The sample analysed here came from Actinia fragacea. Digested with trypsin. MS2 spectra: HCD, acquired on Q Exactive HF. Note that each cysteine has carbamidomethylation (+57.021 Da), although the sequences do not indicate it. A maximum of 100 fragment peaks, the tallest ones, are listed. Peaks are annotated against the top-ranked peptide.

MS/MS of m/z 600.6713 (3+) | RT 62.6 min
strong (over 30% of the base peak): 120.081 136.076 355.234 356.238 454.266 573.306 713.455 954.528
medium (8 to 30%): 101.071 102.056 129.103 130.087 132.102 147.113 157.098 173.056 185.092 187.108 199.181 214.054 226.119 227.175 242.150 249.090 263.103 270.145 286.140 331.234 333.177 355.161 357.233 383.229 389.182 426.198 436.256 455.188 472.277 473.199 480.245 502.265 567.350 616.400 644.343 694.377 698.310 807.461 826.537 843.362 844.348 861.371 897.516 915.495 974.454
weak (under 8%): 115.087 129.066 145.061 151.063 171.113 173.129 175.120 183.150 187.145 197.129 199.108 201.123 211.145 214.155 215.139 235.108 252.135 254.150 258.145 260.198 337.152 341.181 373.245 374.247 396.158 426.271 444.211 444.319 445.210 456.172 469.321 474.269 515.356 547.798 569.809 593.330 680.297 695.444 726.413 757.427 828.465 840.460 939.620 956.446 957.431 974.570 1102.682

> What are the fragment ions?
147.113 → y1 +K
260.198 → y2 +I
331.234 → y3 +A
444.319 → y4 +I
515.356 → y5 +A
616.400 → y6 +T
713.455 → y7 +P
357.233 → y7²⁺
826.537 → y8 +I
939.620 → y9 +I
1102.682 → y10 +Y
129.066 → b2 +AG
473.199 → b5 +NTE
698.310 → b7 +PQ
861.371 → b8 +Y
974.454 → b9 +I
129.103 → y1-H2O
130.087 → y1-NH3
695.444 → y7-H2O
455.188 → b5-H2O
456.172 → b5-NH3
680.297 → b7-H2O
843.362 → b8-H2O
844.348 → b8-NH3
956.446 → b9-H2O
957.431 → b9-NH3
101.071 → a2
252.135 → int(PTA-H2O)
270.145 → int(PTA)
337.152 → int(EPQ-H2O)
355.161 → int(EPQ)
383.229 → int(IPTA)
389.182 → int(PQY)
454.266 → int(PTAIA)
502.265 → int(PQYI)
567.350 → int(PTAIAI)
102.056 → imm E
136.076 → imm Y

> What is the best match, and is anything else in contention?
AGNTEPQYIIPTAIAIK (confidence 99%)

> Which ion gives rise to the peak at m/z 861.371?
Assignment for m/z 861.371: b8, i.e. the first 8 residues (AGNTEPQY), charge 1+.

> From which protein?
Actin-related protein 3 (LOC116306201, A0A6P8J1Y2, Actinia tenebrosa), residues 22 to 38.